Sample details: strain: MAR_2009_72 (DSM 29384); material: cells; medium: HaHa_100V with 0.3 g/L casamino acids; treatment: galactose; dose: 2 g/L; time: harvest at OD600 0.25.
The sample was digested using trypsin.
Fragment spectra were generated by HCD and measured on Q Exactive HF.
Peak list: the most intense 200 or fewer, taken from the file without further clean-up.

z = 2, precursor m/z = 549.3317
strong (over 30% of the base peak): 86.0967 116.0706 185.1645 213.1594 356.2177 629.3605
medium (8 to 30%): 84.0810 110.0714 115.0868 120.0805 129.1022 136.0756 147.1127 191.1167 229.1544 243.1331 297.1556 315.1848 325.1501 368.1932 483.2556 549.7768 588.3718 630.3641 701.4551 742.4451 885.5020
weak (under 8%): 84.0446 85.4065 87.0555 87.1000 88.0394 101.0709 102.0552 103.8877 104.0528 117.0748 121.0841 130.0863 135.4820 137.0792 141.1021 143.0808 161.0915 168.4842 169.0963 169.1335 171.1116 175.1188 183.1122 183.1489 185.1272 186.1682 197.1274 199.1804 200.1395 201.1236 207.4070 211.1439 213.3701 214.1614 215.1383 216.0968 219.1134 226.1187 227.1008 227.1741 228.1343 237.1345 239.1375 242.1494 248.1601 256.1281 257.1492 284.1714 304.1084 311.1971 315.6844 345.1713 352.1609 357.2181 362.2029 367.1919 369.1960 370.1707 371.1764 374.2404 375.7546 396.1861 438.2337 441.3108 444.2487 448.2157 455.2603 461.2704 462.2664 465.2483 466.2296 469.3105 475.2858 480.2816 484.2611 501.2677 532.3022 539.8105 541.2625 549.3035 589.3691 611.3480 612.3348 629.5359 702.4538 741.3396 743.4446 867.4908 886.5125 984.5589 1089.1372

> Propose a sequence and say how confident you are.
IVE(+14.02)IPASNLK
Confidence: fairly high, 90%

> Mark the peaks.
y1 +K (147.1127) | y3 +NL (374.2404) | y4 +S (461.2704) | y6 +PA (629.3605) | y6^2+ (315.1848) | y7 +I (742.4451) | y8 +E(+14.02) (885.5020) | b2 +IV (213.1594) | b3 +E(+14.02) (356.2177) | y1-H2O (129.1022) | y1-NH3 (130.0863) | y4-NH3 (444.2487) | y6-H2O (611.3480) | y6-NH3 (612.3348) | y8-H2O (867.4908) | a2 (185.1645) | PA-CO internal (141.1021) | PA internal (169.0963) | IP-CO internal (183.1489) | NL-CO internal (200.1395) | IP internal (211.1439) | VE(+14.02)-CO internal (215.1383) | NL internal (228.1343) | E(+14.02)I-CO internal (229.1544) | E(+14.02)I-H2O internal (239.1375) | VE(+14.02) internal (243.1331) | PAS internal (256.1281) | E(+14.02)I internal (257.1492) | PASN internal (370.1707) | PASNL internal (483.2556) | imm K-NH3 (84.0810) | imm L/I (86.0967) | imm N (87.0555) | imm L/I iso1 (87.1000) | a2 iso1 (186.1682) | b2 iso1 (214.1614) | y6^2+ iso1 (315.6844) | b3 iso1 (357.2181) | PASN internal iso1 (371.1764) | PASNL internal iso1 (484.2611) | y6 iso1 (630.3641) | y7 iso1 (743.4446) | y8 iso1 (886.5125)

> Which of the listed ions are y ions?
y1, y3, y4, y6, y7 and y8.

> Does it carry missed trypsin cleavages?
No missed sites.

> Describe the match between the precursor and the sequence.
With a calculated m/z of 549.3319, the error comes to -0.3 ppm.

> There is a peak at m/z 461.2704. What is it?
m/z 461.2704 corresponds to y4, i.e. the last 4 residues (SNLK), charge 1+.